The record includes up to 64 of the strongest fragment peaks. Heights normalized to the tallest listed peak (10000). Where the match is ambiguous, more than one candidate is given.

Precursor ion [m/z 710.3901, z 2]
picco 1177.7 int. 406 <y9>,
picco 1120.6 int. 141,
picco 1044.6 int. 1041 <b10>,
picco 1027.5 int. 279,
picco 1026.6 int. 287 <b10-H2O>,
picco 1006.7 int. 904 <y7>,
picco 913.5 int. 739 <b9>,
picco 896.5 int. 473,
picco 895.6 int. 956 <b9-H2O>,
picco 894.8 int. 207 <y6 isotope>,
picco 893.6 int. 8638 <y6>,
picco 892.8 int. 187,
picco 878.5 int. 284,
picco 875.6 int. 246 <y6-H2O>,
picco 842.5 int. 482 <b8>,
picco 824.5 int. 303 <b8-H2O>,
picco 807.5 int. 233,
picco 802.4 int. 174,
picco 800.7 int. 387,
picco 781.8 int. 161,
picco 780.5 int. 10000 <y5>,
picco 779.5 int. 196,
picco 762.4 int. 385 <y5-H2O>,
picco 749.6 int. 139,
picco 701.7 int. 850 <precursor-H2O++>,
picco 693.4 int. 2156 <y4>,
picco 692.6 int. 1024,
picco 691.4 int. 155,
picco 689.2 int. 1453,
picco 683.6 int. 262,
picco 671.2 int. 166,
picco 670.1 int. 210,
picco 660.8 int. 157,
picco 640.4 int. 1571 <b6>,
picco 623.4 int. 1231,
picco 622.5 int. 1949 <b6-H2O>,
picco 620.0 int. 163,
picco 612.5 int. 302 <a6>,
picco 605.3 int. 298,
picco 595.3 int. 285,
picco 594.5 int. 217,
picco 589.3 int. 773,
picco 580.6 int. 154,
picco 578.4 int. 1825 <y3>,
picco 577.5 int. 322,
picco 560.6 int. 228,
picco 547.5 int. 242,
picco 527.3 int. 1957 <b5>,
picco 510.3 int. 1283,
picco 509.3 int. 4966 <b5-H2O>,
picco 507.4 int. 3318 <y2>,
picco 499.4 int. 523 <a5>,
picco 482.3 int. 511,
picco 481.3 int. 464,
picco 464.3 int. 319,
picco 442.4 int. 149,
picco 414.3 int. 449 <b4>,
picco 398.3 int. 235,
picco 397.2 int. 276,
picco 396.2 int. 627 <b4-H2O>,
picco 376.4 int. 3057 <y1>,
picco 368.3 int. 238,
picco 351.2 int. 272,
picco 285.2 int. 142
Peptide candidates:
#1 EIGNIISDAMK(tmt), 0.99
Theoretical neutral mass: 1418.7642 Da
Precursor mass error: +1.0 ppm
Protein's organism: Homo sapiens
Neutral mass: 1418.766 Da

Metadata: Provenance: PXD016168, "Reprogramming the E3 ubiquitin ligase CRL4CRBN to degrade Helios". Derived from Homo sapiens. Experimental condition: run type: fraction series; strain: Jurkat; material: cells; health: T-cell acute lymphoblastic leukemia cell line; time: 4 hours; tmt channels: vehicle (DMSO) x3, ALV1 1 µM, ALV2 1 µM; fraction: 13. The digestion used trypsin. Mass spectrometer: Orbitrap Fusion Lumos. Fragmentation method: CID. Expect fragment mass errors of up to 0.5 m/z.